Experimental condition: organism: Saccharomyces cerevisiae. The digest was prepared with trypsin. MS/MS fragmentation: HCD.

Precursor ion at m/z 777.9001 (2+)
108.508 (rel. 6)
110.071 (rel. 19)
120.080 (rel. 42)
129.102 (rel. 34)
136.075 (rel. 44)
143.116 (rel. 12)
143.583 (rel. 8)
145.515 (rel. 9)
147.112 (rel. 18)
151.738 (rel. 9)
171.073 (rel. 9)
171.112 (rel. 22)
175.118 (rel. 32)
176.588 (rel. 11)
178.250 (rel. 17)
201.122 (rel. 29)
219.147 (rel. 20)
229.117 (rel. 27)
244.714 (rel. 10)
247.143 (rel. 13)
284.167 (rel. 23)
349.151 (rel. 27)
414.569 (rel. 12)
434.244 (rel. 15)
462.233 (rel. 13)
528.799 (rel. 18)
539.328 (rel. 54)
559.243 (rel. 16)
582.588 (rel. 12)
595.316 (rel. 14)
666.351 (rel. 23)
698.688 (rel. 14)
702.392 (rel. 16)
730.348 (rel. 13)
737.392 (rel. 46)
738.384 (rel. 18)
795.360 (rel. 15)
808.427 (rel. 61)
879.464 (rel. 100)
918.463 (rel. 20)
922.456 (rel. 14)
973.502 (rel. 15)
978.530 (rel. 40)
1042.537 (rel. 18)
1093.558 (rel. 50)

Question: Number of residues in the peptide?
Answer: 16 amino acid residues.

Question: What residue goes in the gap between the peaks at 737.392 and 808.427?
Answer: The match is alanine (A): gap 71.035, residue mass 71.037.

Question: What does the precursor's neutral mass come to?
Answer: Using (m/z − 1.00728) × 2, the mass is 1553.786 Da.

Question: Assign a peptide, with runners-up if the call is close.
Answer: IGSGFDVAAAAYGSIR (near certain, 99%)

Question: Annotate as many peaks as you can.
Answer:
120.080: immonium F
136.075: immonium Y
143.116: a2
171.112: b2
175.118: y1
201.122: internal SI
349.151: internal GSGF
462.233: b5
559.243: b6-H2O
595.316: y5
666.351: y6
737.392: y7
808.427: y8
879.464: y9
978.530: y10
1093.558: y11